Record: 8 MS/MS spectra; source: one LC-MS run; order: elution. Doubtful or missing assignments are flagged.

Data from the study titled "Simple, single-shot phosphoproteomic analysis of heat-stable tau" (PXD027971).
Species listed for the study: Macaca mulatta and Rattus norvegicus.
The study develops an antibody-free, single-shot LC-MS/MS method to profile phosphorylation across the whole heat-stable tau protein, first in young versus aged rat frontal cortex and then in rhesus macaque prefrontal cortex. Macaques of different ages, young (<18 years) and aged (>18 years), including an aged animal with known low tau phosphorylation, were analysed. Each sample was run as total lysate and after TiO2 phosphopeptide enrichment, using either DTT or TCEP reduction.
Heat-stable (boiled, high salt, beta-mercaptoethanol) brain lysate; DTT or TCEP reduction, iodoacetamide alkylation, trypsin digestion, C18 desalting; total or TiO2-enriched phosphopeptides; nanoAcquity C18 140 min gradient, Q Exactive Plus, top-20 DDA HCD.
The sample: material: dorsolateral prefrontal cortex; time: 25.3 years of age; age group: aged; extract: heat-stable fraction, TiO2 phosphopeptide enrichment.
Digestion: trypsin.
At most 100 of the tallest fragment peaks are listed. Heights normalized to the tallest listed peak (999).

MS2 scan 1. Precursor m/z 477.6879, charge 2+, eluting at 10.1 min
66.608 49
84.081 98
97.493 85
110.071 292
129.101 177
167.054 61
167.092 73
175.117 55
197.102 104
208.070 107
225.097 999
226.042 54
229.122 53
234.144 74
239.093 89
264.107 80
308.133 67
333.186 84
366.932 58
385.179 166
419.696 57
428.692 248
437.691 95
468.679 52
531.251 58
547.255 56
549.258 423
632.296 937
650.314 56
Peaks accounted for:
175.12,y1 +R
333.19,y3 +GT
225.10,b2 +SH
531.25,y5-H3PO4
632.30,y6-H3PO4
385.18,y7-H3PO4^2
308.13,b3-H2O
197.10,a2
428.69,precursor-H3PO4^2
468.68,precursor-H2O^2
110.07,imm H
Candidate peptides:
1) SHTS[Phospho]EGTR [50%]
2) SHT[Phospho]SEGTR [45%]
The doubt is over which residue is modified.
Neutral mass: 953.361 Da

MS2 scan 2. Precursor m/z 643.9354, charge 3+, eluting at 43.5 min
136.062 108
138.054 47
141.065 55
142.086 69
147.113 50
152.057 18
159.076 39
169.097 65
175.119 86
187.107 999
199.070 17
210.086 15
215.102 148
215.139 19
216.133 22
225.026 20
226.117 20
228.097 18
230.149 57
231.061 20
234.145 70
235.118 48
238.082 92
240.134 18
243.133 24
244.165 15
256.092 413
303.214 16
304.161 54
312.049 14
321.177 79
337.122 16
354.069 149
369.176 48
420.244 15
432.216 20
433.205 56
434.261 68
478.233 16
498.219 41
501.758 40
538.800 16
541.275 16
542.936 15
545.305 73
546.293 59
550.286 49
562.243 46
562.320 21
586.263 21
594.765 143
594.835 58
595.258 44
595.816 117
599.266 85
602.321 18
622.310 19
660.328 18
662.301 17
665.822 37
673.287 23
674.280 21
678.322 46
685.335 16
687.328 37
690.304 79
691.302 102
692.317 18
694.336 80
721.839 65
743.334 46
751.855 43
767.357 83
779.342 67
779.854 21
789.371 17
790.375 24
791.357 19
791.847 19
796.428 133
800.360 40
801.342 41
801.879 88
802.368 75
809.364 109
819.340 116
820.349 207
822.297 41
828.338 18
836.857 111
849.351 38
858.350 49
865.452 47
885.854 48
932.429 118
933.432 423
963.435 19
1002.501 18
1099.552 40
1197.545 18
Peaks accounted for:
147.11,y1 +K
234.15,y2 +S
321.18,y3 +S
434.26,y4 +L
562.32,y5 +Q
796.43,y7 +PH
963.44,y8 +S[Phospho]
1197.55,y10 +PH
599.27,y10^2
743.33,y14^2
858.35,y16^2 +DD
215.10,b2 +DV
216.13,y2-H2O
865.45,y8-H3PO4
1002.50,y9-H3PO4
501.76,y9-H3PO4^2
1099.55,y10-H3PO4
550.29,y10-H3PO4^2
622.31,y12-H3PO4^2
662.30,y12-H2O^2
665.82,y13-H3PO4^2
694.34,y14-H3PO4^2
751.86,y15-H3PO4^2
791.85,y15-H2O^2
809.36,y16-H3PO4^2
849.35,y16-H2O^2
187.11,a2
Candidate peptides:
1) DVDDGSGSPHS[Phospho]PHQLSSK [99%]
PTMs: phosphorylation on S11 | Neutral mass: 1928.784 Da

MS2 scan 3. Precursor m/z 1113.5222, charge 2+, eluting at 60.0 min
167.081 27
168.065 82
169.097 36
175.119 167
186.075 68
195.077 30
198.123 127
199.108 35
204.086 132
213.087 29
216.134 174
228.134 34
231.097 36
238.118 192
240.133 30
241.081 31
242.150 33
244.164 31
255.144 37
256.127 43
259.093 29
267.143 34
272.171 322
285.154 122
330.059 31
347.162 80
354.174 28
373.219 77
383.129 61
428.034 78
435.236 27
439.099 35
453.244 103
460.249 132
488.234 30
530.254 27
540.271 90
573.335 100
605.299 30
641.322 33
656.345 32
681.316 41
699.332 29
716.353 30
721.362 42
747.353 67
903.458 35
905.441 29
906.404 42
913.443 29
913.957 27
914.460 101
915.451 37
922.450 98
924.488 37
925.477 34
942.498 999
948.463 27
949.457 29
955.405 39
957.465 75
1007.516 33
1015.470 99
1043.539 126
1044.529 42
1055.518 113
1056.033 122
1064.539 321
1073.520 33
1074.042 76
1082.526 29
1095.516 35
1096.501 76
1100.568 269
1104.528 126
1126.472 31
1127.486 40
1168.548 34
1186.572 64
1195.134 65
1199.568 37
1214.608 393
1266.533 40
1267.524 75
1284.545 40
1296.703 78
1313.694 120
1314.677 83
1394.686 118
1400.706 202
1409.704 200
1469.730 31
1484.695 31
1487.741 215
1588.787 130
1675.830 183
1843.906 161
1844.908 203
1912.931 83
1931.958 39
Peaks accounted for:
175.12,y1 +R
272.17,y2 +P
373.22,y3 +T
460.25,y4 +S
573.34,y5 +L
942.50,y9
1043.54,y10 +T
1100.57,y11 +G
1214.61,y12 +N
1400.71,y14 +SV
1487.74,y15 +S
1588.79,y16 +T
1675.83,y17 +S
1843.91,y19 +PA
922.45,y19^2
216.13,b2 +SK
383.13,b3 +S[Phospho]
1126.47,b11
1284.55,b13 +GT
255.14,y2-NH3
924.49,y9-H2O
925.48,y9-NH3
1469.73,y15-H2O
913.44,y19-H2O^2
1912.93,y20-H3PO4
198.12,b2-H2O
199.11,b2-NH3
285.15,b3-H3PO4
453.24,b5-H3PO4
540.27,b6-H3PO4
641.32,b7-H3PO4
914.46,b10-H3PO4
1186.57,b13-H3PO4
1266.53,b13-H2O
1267.52,b13-NH3
1064.54,precursor-H3PO4^2
169.10,internal PA
238.12,internal PAS-H2O
242.15,internal QL
256.13,internal PAS
1844.91,y19 iso1
Candidate peptides:
1) SKS[Phospho]PASTSSVNGTPGSQLSTPR [98%]
PTMs: phosphorylation on S3 | Neutral mass: 2225.030 Da

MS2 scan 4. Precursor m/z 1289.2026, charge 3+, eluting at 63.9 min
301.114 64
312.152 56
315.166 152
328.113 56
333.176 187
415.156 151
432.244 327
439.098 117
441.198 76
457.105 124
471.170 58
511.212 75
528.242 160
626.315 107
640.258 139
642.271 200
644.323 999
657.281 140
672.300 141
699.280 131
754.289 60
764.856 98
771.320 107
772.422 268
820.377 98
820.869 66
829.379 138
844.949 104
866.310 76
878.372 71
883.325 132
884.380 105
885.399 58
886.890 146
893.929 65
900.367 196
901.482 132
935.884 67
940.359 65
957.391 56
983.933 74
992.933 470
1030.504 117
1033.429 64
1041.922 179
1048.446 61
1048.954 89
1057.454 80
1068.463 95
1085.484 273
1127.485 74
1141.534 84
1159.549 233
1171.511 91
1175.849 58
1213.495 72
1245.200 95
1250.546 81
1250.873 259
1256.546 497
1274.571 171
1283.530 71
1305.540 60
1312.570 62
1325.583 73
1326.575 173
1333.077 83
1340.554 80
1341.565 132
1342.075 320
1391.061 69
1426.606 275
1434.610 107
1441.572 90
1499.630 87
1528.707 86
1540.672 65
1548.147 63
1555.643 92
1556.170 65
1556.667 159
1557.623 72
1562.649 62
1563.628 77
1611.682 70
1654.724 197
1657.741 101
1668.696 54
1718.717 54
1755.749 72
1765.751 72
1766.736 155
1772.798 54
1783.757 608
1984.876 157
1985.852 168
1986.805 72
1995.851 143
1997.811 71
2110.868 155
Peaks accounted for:
333.18,y3 +EGK
432.24,y4 +V
644.32,y6 +PD
772.42,y7 +K
1030.50,y9 +EE
1159.55,y10 +E
1274.57,y11 +D
1441.57,y12 +S[Phospho]
1755.75,y15 +EGK
878.37,y15^2
935.88,y16^2 +D
1041.92,y18^2 +PD
1391.06,y24^2
1548.15,y27^2 +EGK
301.11,b3 +NEG
415.16,b4 +N
528.24,b5 +L
657.28,b6 +E
771.32,b7 +N
900.37,b8 +E
957.39,b9 +G
1085.48,b10 +K
1426.61,b13 +PED
1555.64,b14 +E
1654.72,b15 +V
1783.76,b16 +E
1995.85,b18 +PD
2110.87,b19 +D
315.17,y3-H2O
626.32,y6-H2O
1141.53,y10-H2O
672.30,y12-H3PO4^2
1528.71,y14-H3PO4
764.86,y14-H3PO4^2
1657.74,y15-H3PO4
829.38,y15-H3PO4^2
1772.80,y16-H3PO4
886.89,y16-H3PO4^2
1984.88,y18-H3PO4
992.93,y18-H3PO4^2
1057.45,y19-H3PO4^2
1171.51,y21-H3PO4^2
1342.08,y24-H3PO4^2
1556.17,y28-H3PO4^2
511.21,b5-NH3
640.26,b6-NH3
940.36,b9-NH3
1068.46,b10-NH3
1765.75,b16-H2O
1766.74,b16-NH3
1562.65,b28-H3PO4^2
1668.70,b30-H3PO4^2
1256.55,precursor-H3PO4^3
1283.53,precursor-NH3^3
328.11,internal PDD
441.20,internal VEPD
471.17,internal PEDE
642.27,internal PDDEGK
699.28,internal PEDEVE
1556.67,y28-H3PO4^2 iso1
Candidate peptides:
1) NEGNLENEGKPEDEVEPDDEGKS[Phospho]DEEEKPDVEGK [99%]
PTMs: phosphorylation on S23 | Neutral mass: 3864.586 Da

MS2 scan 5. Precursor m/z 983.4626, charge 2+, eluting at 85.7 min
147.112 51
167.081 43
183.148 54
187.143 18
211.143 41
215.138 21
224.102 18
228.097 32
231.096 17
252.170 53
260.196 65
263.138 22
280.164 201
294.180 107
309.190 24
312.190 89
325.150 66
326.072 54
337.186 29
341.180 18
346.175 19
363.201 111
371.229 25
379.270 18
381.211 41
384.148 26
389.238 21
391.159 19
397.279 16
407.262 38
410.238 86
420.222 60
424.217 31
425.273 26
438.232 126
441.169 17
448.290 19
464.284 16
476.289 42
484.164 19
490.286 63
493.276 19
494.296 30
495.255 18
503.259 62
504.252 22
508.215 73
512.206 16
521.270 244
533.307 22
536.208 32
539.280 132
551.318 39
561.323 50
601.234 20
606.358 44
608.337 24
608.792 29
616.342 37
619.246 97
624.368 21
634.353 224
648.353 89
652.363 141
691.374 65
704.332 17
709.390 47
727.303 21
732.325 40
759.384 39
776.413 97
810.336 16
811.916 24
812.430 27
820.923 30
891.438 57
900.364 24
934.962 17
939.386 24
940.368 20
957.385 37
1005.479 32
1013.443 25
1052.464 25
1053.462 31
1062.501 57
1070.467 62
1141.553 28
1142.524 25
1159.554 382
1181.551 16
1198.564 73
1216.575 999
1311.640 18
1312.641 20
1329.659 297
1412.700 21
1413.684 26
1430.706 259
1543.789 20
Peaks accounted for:
147.11,y1 +K
260.20,y2 +I
389.24,y3 +E
490.29,y4 +T
561.32,y5 +A
648.35,y6 +S
776.41,y7 +Q
891.44,y8 +D
1005.48,y9 +N
1062.50,y10 +G
1159.55,y11 +P
1216.58,y12 +G
608.79,y12^2
1329.66,y13 +I
1430.71,y14 +T
1543.79,y15 +L
820.92,y16^2 +P
326.07,b3 +TGS[Phospho]
536.21,b5 +PL
371.23,y3-H2O
759.38,y7-NH3
1141.55,y11-H2O
1142.52,y11-NH3
1198.56,y12-H2O
1311.64,y13-H2O
1312.64,y13-NH3
1412.70,y14-H2O
1413.68,y14-NH3
811.92,y16-H2O^2
228.10,b3-H3PO4
325.15,b4-H3PO4
438.23,b5-H3PO4
539.28,b6-H3PO4
619.25,b6-H2O
652.36,b7-H3PO4
732.33,b7-H2O
709.39,b8-H3PO4
508.22,a5
183.15,internal PL-CO
187.14,internal LT-CO
211.14,internal PL
215.14,internal LT
231.10,internal TE
294.18,internal PLT-H2O
312.19,internal PLT
384.15,internal PGND
425.27,internal PLTI
512.21,internal PGNDQ
Candidate peptides:
1) TGS[Phospho]PLTIGPGNDQSATEIK [95%]
2) T[Phospho]GSPLTIGPGNDQSATEIK [5%]
The doubt is over which residue is modified.
PTMs: phosphorylation on S3 | Neutral mass: 1964.911 Da

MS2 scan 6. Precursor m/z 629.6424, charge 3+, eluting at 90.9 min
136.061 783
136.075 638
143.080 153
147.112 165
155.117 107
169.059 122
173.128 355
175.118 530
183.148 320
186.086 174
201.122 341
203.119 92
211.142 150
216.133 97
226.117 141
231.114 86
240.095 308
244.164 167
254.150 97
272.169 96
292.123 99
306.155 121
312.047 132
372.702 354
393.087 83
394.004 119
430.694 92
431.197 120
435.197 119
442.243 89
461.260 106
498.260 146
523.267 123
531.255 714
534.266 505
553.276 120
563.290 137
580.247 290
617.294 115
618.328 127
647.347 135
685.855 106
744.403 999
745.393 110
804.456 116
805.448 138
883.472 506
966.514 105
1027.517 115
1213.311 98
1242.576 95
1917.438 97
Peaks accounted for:
175.12,y1 +R
306.16,y2 +M
435.20,y3 +E
534.27,y4 +V
647.35,y5 +I
744.40,y6 +P
372.70,y6^2
143.08,b2 +AA
685.86,y12-H3PO4^2
523.27,b10-H3PO4^2
136.08,imm Y
Candidate peptides:
1) AAYLKDGS[Phospho]KEPIVEMR [99%]
PTMs: phosphorylation on S8 | Neutral mass: 1885.905 Da

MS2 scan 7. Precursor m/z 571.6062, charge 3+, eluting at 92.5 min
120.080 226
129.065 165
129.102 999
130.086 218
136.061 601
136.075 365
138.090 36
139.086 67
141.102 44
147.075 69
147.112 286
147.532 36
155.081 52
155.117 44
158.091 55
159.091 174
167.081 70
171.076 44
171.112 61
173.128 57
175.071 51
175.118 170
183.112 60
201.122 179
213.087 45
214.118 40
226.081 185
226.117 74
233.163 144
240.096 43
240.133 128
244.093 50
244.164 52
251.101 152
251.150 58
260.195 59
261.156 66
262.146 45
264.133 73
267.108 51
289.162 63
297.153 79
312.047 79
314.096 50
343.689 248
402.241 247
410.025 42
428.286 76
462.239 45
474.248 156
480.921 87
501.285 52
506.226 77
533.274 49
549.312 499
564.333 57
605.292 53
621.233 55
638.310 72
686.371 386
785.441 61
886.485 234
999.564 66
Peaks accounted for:
175.12,y1 +R
289.16,y2 +N
402.24,y3 +I
549.31,y4 +F
686.37,y5 +H
343.69,y5^2
785.44,y6 +V
886.49,y7 +T
999.56,y8 +I
564.33,y9^2 +K
175.07,b2 +SS
158.09,y1-NH3
244.09,b3-H3PO4
147.08,a2
120.08,imm F
Candidate peptides:
1) SSS[Phospho]EDKITVHFINR [80%]
2) SS[Phospho]SEDKITVHFINR [10%]
3) S[Phospho]SSEDKITVHFINR [5%]
The doubt is over which residue is modified.
Neutral mass: 1711.797 Da

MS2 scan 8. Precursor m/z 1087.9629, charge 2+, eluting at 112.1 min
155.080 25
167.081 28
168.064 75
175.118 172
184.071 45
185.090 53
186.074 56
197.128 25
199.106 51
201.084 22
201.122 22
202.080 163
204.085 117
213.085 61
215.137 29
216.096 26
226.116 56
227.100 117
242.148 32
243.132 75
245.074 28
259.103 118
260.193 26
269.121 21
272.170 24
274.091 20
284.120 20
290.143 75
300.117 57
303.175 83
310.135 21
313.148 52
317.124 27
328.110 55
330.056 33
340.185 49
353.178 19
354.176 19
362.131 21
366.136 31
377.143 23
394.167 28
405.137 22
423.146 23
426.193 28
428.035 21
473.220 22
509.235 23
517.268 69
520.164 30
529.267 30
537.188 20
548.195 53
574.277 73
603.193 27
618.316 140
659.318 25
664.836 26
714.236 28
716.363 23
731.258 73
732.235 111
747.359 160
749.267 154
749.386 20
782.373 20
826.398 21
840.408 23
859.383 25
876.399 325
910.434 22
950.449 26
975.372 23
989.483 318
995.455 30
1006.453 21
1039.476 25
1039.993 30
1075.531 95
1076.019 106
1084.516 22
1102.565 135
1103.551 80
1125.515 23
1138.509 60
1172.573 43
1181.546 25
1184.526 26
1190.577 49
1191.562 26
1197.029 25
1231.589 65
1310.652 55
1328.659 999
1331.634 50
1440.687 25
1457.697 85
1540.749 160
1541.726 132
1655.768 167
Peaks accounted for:
175.12,y1 +R
290.14,y2 +D
517.27,y4 +NI
618.32,y5 +T
747.36,y6 +E
876.40,y7 +E
989.48,y8 +I
1102.57,y9 +I
1328.66,y11 +PE
664.84,y11^2
1457.70,y12 +E
202.08,b2 +NS
259.10,b3 +G
537.19,b5 +YD
1310.65,y11-H2O
1540.75,y13-H3PO4
1655.77,y14-H3PO4
184.07,b2-H2O
405.14,b4-NH3
520.16,b5-NH3
749.27,b7-H3PO4
199.11,internal EP-CO
215.14,internal EI-CO
216.10,internal TN
227.10,internal EP
243.13,internal EI
340.19,internal PEI
423.15,internal SGYD
473.22,internal IEET
Candidate peptides:
1) NSGYDT[Phospho]EPEIIEETNIDR [99%]
PTMs: phosphorylation on T6 | Neutral mass: 2173.911 Da